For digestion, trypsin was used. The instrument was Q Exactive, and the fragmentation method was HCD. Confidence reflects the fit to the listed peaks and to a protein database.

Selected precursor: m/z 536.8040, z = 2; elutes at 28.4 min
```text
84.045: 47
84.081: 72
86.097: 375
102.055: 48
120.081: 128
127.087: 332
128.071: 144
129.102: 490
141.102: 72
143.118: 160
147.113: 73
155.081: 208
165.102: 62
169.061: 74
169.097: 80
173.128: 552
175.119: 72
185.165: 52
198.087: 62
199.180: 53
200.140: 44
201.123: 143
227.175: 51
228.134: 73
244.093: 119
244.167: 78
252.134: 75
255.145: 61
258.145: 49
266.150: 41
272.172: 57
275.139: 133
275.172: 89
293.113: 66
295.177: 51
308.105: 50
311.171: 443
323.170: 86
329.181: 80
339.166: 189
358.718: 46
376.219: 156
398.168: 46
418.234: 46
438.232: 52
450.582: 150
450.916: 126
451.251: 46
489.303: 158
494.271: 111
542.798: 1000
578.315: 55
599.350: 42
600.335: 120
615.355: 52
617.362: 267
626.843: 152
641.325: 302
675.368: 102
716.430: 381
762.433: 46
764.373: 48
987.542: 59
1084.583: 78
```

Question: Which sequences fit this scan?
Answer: EGGIVQLTGAK
Assignment confidence: firm

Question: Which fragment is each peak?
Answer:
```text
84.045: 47 [imm(E-H2O)]
84.081: 72 [imm(K-NH3)]
86.097: 375 [imm(L/I)]
102.055: 48 [a1+]
120.081: 128 [unassigned]
127.087: 332 [unassigned]
128.071: 144 [unassigned]
129.102: 490 [y1-H2O+]
141.102: 72 [unassigned]
143.118: 160 [unassigned]
147.113: 73 [y1+]
155.081: 208 [unassigned]
165.102: 62 [unassigned]
169.061: 74 [b2-H2O+]
169.097: 80 [unassigned]
173.128: 552 [unassigned]
175.119: 72 [unassigned]
185.165: 52 [unassigned]
198.087: 62 [unassigned]
199.180: 53 [unassigned]
200.140: 44 [y2-H2O+]
201.123: 143 [y2-NH3+]
227.175: 51 [unassigned]
228.134: 73 [int. GGI]
244.093: 119 [b3+]
244.167: 78 [unassigned]
252.134: 75 [unassigned]
255.145: 61 [unassigned]
258.145: 49 [y3-NH3+]
266.150: 41 [unassigned]
272.172: 57 [unassigned]
275.139: 133 [unassigned]
275.172: 89 [y3+]
293.113: 66 [unassigned]
295.177: 51 [unassigned]
308.105: 50 [unassigned]
311.171: 443 [unassigned]
323.170: 86 [unassigned]
329.181: 80 [unassigned]
339.166: 189 [b4-H2O+]
358.718: 46 [y7++]
376.219: 156 [y4+]
398.168: 46 [unassigned]
418.234: 46 [unassigned]
438.232: 52 [b5-H2O+]
450.582: 150 [unassigned]
450.916: 126 [unassigned]
451.251: 46 [unassigned]
489.303: 158 [y5+]
494.271: 111 [unassigned]
542.798: 1000 [unassigned]
578.315: 55 [unassigned]
599.350: 42 [y6-H2O+]
600.335: 120 [y6-NH3+]
615.355: 52 [unassigned]
617.362: 267 [y6+]
626.843: 152 [unassigned]
641.325: 302 [unassigned]
675.368: 102 [unassigned]
716.430: 381 [y7+]
762.433: 46 [unassigned]
764.373: 48 [unassigned]
987.542: 59 [unassigned]
1084.583: 78 [unassigned]
```

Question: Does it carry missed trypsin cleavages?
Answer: Missed sites: 0.

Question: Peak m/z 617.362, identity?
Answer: At m/z 617.362 the ion is y6+, which denotes the last 6 residues (QLTGAK), charge 1+.